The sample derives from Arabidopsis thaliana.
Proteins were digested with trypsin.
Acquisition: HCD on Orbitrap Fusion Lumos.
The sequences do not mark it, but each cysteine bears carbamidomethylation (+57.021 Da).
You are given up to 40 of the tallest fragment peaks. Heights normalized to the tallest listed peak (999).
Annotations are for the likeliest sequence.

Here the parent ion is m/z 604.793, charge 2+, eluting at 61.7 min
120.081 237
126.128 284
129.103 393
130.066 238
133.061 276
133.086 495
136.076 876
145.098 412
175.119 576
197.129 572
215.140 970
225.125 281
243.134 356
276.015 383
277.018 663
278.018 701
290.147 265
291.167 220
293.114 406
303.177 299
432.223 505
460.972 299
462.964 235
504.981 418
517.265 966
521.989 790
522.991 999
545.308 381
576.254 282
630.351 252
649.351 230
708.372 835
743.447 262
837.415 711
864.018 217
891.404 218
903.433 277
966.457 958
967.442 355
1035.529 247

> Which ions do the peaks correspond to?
{"y1+ +R": 175.12, "y2+ +Q": 303.18, "y3+ +E": 432.22, "y4+ +L": 545.31, "y5+ +Y": 708.37, "y6+ +E": 837.42, "y7+ +E": 966.46, "b2+ +EL": 243.13, "b2-H2O+": 225.13, "a2+": 215.14, "immonium Y": 136.08}

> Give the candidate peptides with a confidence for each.
ELEEYLEQR
Est. probability: 99%

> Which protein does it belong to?
Uncharacterized protein (At5g63700, A0A178U8L2), residues 550 to 558.

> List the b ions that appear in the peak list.
b2.